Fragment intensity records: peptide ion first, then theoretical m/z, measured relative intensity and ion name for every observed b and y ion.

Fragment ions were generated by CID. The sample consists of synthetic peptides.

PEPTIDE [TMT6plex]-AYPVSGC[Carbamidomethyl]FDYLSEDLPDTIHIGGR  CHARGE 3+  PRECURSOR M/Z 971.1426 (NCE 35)
Mz 1947.94 Int 14 (y17) / Mz 1833.82 Int 27 (b14) / Mz 1718.79 Int 3 (b13) / Mz 1685.85 Int 2 (y15) / Mz 1589.75 Int 5 (b12) / Mz 1522.79 Int 4 (y14) / Mz 1502.72 Int 19 (b11) / Mz 1409.70 Int 43 (y13) / Mz 1389.63 Int 29 (b10) / Mz 1369.15 Int 35 (b23(2+))
Mz 1340.64 Int 14 (b22(2+)) / Mz 1322.67 Int 17 (y12) / Mz 1312.13 Int 51 (b21(2+)) / Mz 1306.11 Int 5 (y23(2+)) / Mz 1255.59 Int 51 (b20(2+)) / Mz 1226.57 Int 53 (b9) / Mz 1224.58 Int 15 (y22(2+)) / Mz 1193.63 Int 43 (y11) / Mz 1176.05 Int 10 (y21(2+)) / Mz 1126.52 Int 3 (y20(2+))
Mz 1111.54 Int 15 (b8) / Mz 1083.00 Int 10 (y19(2+)) / Mz 1078.60 Int 29 (y10) / Mz 1054.49 Int 11 (y18(2+)) / Mz 868.46 Int 26 (y8) / Mz 843.43 Int 29 (y15(2+)) / Mz 804.45 Int 12 (b6) / Mz 761.90 Int 23 (y14(2+)) / Mz 753.44 Int 100 (y7) / Mz 747.42 Int 21 (b5)
Mz 705.35 Int 11 (y13(2+)) / Mz 661.84 Int 5 (y12(2+)) / Mz 660.39 Int 66 (b4) / Mz 652.39 Int 15 (y6) / Mz 597.32 Int 1 (y11(2+)) / Mz 561.32 Int 11 (b3) / Mz 539.80 Int 28 (y10(2+)) / Mz 539.30 Int 71 (y5) / Mz 483.26 Int 27 (y9(2+)) / Mz 464.27 Int 54 (b2)
Mz 434.74 Int 5 (y8(2+)) / Mz 402.25 Int 11 (y4) / Mz 377.22 Int 8 (y7(2+)) / Mz 326.70 Int 1 (y6(2+)) / Mz 301.21 Int 12 (b1) / Mz 289.16 Int 10 (y3)

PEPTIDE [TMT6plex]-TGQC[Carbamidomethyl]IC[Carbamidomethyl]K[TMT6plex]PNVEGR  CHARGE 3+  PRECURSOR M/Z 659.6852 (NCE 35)
Mz 1589.81 Int 2 (y11) / Mz 1306.70 Int 1 (b7) / Mz 1188.64 Int 3 (y8) / Mz 1028.60 Int 2 (y7) / Mz 949.44 Int 3 (b6) / Mz 901.97 Int 17 (b12(2+)) / Mz 873.46 Int 100 (b11(2+)) / Mz 823.92 Int 18 (y12(2+)) / Mz 808.94 Int 18 (b10(2+)) / Mz 795.41 Int 10 (y11(2+))
Mz 789.41 Int 5 (b5) / Mz 759.40 Int 16 (b9(2+)) / Mz 731.38 Int 6 (y10(2+)) / Mz 702.38 Int 2 (b8(2+)) / Mz 676.33 Int 6 (b4) / Mz 671.35 Int 17 (y6) / Mz 651.36 Int 4 (y9(2+)) / Mz 594.82 Int 6 (y8(2+)) / Mz 574.29 Int 1 (y5) / Mz 516.30 Int 6 (b3)
Mz 514.81 Int 5 (y7(2+)) / Mz 460.25 Int 2 (y4) / Mz 388.24 Int 2 (b2) / Mz 361.18 Int 2 (y3) / Mz 331.22 Int 3 (b1) / Mz 232.14 Int 18 (y2) / Mz 230.63 Int 8 (y4(2+))

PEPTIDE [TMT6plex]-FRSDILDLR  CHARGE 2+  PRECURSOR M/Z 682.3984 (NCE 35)
Mz 1189.68 Int 3 (b8) / Mz 1076.59 Int 100 (b7) / Mz 961.57 Int 1 (b6) / Mz 848.48 Int 1 (b5) / Mz 831.46 Int 2 (y7) / Mz 735.40 Int 14 (b4) / Mz 629.40 Int 14 (y5) / Mz 595.34 Int 2 (b8(2+)) / Mz 538.80 Int 5 (b7(2+)) / Mz 533.34 Int 1 (b2)
Mz 288.20 Int 60 (y2)

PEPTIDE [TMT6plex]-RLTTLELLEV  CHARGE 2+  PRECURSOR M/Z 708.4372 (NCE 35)
Mz 1169.75 Int 8 (b8) / Mz 1056.66 Int 9 (b7) / Mz 943.58 Int 6 (b6) / Mz 814.53 Int 2 (b5) / Mz 649.90 Int 100 (b9(2+)) / Mz 600.40 Int 2 (b3) / Mz 585.38 Int 43 (b8(2+)) / Mz 528.83 Int 33 (b7(2+)) / Mz 473.30 Int 5 (y4) / Mz 472.29 Int 13 (b6(2+))

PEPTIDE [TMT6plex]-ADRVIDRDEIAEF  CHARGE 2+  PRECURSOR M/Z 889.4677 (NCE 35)
Mz 1362.70 Int 1 (y11) / Mz 1206.60 Int 1 (y10) / Mz 899.51 Int 11 (b6) / Mz 879.42 Int 9 (y7) / Mz 806.93 Int 13 (b12(2+)) / Mz 784.49 Int 100 (b5) / Mz 742.41 Int 5 (b11(2+)) / Mz 739.37 Int 1 (y12(2+)) / Mz 706.89 Int 1 (b10(2+)) / Mz 681.85 Int 6 (y11(2+))
Mz 671.40 Int 66 (b4) / Mz 650.35 Int 3 (b9(2+)) / Mz 608.29 Int 2 (y5) / Mz 585.83 Int 7 (b8(2+)) / Mz 572.34 Int 23 (b3) / Mz 528.31 Int 4 (b7(2+)) / Mz 450.26 Int 2 (b6(2+)) / Mz 416.23 Int 3 (b2) / Mz 301.21 Int 2 (b1)